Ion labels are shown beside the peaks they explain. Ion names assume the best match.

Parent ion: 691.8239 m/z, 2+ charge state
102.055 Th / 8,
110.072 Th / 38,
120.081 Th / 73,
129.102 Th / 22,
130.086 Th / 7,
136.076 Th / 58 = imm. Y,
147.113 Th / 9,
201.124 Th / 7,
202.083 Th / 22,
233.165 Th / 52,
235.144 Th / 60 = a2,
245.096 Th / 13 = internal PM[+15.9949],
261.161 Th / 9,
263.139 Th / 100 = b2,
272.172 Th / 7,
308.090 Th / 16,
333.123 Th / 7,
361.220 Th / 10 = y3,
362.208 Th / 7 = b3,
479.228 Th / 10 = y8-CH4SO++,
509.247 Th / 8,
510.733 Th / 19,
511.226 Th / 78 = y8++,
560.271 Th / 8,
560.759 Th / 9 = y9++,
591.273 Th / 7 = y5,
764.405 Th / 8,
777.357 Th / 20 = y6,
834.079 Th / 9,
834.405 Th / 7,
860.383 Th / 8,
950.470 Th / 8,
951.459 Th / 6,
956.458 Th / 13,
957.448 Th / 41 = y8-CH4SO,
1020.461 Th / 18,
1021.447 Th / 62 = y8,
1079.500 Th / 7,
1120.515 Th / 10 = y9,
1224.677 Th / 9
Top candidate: YVVPM[+15.9949]WN[+0.9840]DVSR
Match probability: 95%
Mods: oxidation on M5 and deamidation on N7; Precursor mass error: -0.3 ppm; Bond coverage: 5 of 10; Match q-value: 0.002; Observed mass: 1381.633 Da

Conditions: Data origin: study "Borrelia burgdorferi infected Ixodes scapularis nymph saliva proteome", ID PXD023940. Digestion enzyme: trypsin. The measurements were made on Q Exactive.